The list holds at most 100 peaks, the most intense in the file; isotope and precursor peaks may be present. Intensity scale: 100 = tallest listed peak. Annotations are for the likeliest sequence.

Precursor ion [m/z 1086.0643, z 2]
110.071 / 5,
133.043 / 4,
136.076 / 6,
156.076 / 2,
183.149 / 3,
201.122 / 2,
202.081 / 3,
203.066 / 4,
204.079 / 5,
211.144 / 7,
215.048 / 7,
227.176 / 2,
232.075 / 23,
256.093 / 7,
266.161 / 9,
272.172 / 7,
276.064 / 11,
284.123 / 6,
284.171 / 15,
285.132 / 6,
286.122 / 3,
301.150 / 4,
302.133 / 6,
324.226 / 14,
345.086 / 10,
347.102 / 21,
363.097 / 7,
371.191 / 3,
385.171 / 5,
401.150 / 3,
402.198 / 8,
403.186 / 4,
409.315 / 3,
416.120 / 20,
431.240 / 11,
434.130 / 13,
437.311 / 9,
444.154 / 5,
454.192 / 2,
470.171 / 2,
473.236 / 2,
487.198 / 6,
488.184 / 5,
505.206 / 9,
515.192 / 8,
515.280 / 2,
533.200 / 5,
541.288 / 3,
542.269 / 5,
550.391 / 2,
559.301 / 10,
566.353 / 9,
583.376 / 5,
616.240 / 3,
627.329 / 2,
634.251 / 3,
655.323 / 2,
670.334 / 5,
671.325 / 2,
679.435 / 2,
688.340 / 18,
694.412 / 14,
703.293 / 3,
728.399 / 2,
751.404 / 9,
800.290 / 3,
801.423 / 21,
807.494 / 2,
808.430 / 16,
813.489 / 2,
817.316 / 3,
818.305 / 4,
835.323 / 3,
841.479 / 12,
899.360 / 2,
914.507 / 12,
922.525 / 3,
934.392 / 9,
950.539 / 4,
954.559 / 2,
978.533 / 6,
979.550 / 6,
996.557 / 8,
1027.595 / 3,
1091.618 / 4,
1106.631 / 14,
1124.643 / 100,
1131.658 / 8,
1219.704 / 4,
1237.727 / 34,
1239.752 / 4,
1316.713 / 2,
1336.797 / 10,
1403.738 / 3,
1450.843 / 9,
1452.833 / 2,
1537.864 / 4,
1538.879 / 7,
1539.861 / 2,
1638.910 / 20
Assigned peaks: 284.171 [y2 +HK] | 431.240 [y3 +F] | 559.301 [y4 +Q] | 688.340 [y5 +E] | 801.423 [y6 +L] | 914.507 [y7 +L] | 1027.595 [y8 +L] | 1124.643 [y9 +P] | 1237.727 [y10 +L] | 1336.797 [y11 +V] | 1450.843 [y12 +N] | 1537.864 [y13 +S] | 1638.910 [y14 +T] | 232.075 [b2 +AC(+57.02)] | 347.102 [b3 +D] | 434.130 [b4 +S] | 533.200 [b5 +V] | 634.251 [b6 +T] | 835.323 [b8 +SN] | 934.392 [b9 +V] | 266.161 [y2-H2O] | 541.288 [y4-H2O] | 542.269 [y4-NH3] | 670.334 [y5-H2O] | 1106.631 [y9-H2O] | 416.120 [b4-H2O] | 515.192 [b5-H2O] | 616.240 [b6-H2O] | 817.316 [b8-H2O] | 818.305 [b8-NH3] | 204.079 [a2] | 505.206 [a5] | 183.149 [int. LP-CO] | 201.122 [int. VT] | 202.081 [int. SN] | 203.066 [int. DS] | 211.144 [int. LP] | 227.176 [int. LL] | 276.064 [int. C(+57.02)D] | 284.123 [int. DSV-H2O] | 285.132 [int. FH] | 301.150 [int. SNV] | 302.133 [int. DSV] | 324.226 [int. LPL] | 345.086 [int. C(+57.02)DS-H2O] | 363.097 [int. C(+57.02)DS] | 371.191 [int. LEQ] | 402.198 [int. VTSN] | 437.311 [int. LPLL] | 566.353 [int. PLLLE] | 694.412 [int. PLLLEQ] | 110.071 [Imm-H] | 133.043 [Imm-C(cam)]
Candidate: AC(+57.02)DSVTSNVLPLLLEQFHK
Conf.: confident
Mods: carbamidomethylation on C2
Molecular formula: C96H155N25O30S
Matched intensity: 73%
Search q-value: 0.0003
Order not shown by the fragments: A1-C2, H18-K19

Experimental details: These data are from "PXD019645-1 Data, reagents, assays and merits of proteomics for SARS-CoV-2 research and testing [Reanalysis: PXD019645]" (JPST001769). Proteins were subjected to digestion with trypsin. Acquisition was done on Orbitrap Fusion Lumos.